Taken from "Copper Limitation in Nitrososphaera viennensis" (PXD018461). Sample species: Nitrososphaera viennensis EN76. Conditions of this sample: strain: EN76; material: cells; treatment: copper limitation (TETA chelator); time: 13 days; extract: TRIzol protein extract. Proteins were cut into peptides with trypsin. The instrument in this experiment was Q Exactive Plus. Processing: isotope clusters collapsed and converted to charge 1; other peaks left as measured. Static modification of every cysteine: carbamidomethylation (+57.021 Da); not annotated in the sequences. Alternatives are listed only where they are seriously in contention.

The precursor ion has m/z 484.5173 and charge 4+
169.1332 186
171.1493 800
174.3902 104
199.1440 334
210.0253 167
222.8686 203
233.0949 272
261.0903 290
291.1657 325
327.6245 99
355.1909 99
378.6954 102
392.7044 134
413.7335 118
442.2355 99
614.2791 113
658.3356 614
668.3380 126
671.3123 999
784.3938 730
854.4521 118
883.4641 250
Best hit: MELRQPVVVVLGHADSGK (good, 90%)
Modified residues: none
Chemical formula: C84H143N25O25S
Theoretical neutral mass: 1934.0408 Da
Mass error: -0.3 ppm
Bonds covered: 7 of 17
Protein: Probable translation initiation factor IF-2 (aIF-2, A0A060HQ01)
Protein positions: 1-18
Organism: Nitrososphaera viennensis
Stretches of unproven order: M1-E2, L3-Q5, P6-V7, G12-D15, S16-K18
Annotated peaks: 171.1493 = internal VV-CO, 199.1440 = internal VV, 233.0949 = a2, 261.0903 = b2, 291.1657 = y3, 392.7044 = y8 2+, 442.2355 = y9 2+, 658.3356 = b5, 671.3123 = y7, 784.3938 = y8, 854.4521 = b7, 883.4641 = y9